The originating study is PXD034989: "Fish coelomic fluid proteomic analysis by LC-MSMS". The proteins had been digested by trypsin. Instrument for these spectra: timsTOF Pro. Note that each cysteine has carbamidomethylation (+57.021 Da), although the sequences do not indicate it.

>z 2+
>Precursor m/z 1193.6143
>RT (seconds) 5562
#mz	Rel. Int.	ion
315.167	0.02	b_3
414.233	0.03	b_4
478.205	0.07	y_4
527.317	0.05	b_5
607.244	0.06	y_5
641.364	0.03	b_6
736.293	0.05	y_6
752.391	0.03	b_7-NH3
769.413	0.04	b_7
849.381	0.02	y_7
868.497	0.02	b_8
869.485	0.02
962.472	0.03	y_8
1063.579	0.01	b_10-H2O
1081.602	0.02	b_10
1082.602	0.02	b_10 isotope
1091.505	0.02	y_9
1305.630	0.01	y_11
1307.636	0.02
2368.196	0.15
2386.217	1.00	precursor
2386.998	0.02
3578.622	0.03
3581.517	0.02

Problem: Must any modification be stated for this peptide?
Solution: Nope.

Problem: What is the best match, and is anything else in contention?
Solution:
1. VSQVINQVNVLTELLEEGNCK (confidence 99%)